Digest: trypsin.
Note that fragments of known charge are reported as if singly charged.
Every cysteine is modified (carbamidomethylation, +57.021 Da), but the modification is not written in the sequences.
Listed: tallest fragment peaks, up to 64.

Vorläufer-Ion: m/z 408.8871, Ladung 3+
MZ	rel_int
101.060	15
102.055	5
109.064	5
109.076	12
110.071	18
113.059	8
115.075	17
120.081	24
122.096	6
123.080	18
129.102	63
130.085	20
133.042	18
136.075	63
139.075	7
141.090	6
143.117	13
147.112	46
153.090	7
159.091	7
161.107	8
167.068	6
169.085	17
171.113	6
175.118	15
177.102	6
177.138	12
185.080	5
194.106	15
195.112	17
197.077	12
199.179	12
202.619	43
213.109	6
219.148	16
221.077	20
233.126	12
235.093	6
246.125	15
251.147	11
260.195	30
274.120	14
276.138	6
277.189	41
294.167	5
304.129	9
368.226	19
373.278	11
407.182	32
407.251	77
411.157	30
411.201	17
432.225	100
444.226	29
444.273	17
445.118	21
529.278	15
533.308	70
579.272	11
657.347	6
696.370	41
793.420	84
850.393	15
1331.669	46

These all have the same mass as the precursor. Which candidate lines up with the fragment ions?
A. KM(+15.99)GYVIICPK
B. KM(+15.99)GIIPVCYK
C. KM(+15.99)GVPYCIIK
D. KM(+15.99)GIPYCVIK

C, sequence KM(+15.99)GVPYCIIK. For the b and y ions, the match counts are 2 for A, 2 for B, 9 for C and 3 for D.

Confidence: near certain
Peaks accounted for: 147.11 -> y1+, 260.20 -> y2+, 373.28 -> y3+, 533.31 -> y4+, 696.37 -> y5+, 793.42 -> y6+, 276.14 -> b2+, 432.23 -> b4+, 529.28 -> b5+, 129.10 -> y1-H2O+, 130.09 -> y1-NH3+, 368.23 -> b4-CH4SO+, 304.13 -> internal M(+15.99)GV, 133.04 -> imm. C(cam), 136.08 -> imm. Y